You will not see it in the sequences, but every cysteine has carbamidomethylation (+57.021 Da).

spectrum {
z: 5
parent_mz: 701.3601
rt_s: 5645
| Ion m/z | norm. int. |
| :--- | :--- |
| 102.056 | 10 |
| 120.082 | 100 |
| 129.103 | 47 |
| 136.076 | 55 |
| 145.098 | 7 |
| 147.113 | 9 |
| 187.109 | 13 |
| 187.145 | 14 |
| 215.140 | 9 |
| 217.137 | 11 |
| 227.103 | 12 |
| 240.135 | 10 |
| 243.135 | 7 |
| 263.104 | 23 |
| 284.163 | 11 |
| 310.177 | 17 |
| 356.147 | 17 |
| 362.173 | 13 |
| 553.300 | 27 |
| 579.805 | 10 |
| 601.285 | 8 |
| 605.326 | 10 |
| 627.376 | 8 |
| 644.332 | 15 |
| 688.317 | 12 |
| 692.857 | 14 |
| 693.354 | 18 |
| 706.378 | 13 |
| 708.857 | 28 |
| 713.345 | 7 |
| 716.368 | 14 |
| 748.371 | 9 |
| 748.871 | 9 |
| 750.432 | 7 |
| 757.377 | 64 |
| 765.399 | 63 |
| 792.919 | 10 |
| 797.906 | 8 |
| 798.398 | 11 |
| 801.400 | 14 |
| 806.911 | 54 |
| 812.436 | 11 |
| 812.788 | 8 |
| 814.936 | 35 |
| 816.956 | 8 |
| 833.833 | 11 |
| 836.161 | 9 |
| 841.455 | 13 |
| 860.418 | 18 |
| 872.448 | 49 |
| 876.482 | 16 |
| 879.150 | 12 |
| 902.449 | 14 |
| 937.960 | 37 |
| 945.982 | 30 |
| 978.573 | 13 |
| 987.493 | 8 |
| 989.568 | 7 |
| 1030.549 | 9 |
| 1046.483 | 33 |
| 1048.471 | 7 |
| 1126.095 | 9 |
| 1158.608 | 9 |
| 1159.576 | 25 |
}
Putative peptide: KLDEDSLTKQPEEVFDVLEKLGEGSYGSVYK
Certainty: 99%
Next best: none in contention
Formula: C156H244N36O55 | Precursor mass error: +6.8 ppm | Intensity explained: 82% | Cleavages seen: 21 of 30 | Protein match: Serine/threonine-protein kinase 4 (STK4, Q13043) | Species: Homo sapiens | Order taken from the database: K1-D5, P11-E12, G22-E23, G24-S25, G27-V29
Marked peaks: y1 +K at 147.113, y2 +Y at 310.177, y5 +GSV at 553.300, y6 +Y at 716.368, y8 +GS at 860.418, y10 +GE at 1046.483, y11 +L at 1159.576, y12^2 +K at 644.332, y13^2 +E at 708.857, y14^2 +L at 765.399, y15^2 +V at 814.936, y16^2 +D at 872.448, y17^2 +F at 945.982, b5 at 601.285, b6 +S at 688.317, b7 +L at 801.400, b8 +T at 902.449, b9 +K at 1030.549, b10 +Q at 1158.608, b10^2 at 579.805, b12^2 +PE at 692.857, b13^2 +E at 757.377, b14^2 +V at 806.911, b16^2 +FD at 937.960, b17^2 +V at 987.493, y1-18 at 129.103, b13-18^2 at 748.371, b14-18^2 at 797.906, b14-17^2 at 798.398, internal SV at 187.109, internal LT-28 at 187.145, internal LT at 215.140, internal PE at 227.103, internal LE at 243.135, internal FD at 263.104, internal PEE at 356.147, internal VFD at 362.173, imm(E) at 102.056, imm(F) at 120.082, imm(Y) at 136.076, b12^2 13C at 693.354, b13-18^2 13C at 748.871

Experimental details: Sample organism: Homo sapiens. Conditions of this sample: extract: whole proteome; method: triplex SILAC (light/medium/heavy), basic reversed-phase fractionation, Q Exactive; silac mix: light DMSO, medium lenalidomide 1 uM, heavy lenalidomide 10 uM; fraction: 14. The peptides come from proteins digested with trypsin. Peptides were fragmented with HCD.